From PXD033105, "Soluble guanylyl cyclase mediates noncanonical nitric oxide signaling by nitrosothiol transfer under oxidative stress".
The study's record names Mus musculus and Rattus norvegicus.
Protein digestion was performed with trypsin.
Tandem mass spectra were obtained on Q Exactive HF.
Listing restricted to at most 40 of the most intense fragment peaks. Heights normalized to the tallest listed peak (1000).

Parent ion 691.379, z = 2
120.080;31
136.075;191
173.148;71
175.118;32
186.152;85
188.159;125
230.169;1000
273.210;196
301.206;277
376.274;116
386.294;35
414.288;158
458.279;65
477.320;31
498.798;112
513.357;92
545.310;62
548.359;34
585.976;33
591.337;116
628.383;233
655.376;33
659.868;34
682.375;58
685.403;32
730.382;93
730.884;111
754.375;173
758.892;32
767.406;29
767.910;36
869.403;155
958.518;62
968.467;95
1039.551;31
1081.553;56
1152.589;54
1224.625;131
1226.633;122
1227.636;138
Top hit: (tmt)-ALVDGC(mmts)ATK(tmt) - 99%
Precursor neutral mass: 1380.743 Da
Interpreted peaks: 376.274 = y(1); 477.320 = y(2); 548.359 = y(3); 754.375 = y(5); 869.403 = y(6); 968.467 = y(7); 1081.553 = y(8); 301.206 = b(1); 414.288 = b(2); 513.357 = b(3); 628.383 = b(4); 685.403 = b(5); 273.210 = a(1); 386.294 = a(2); 682.375 = precursor-18(2+); 230.169 = cleaved tag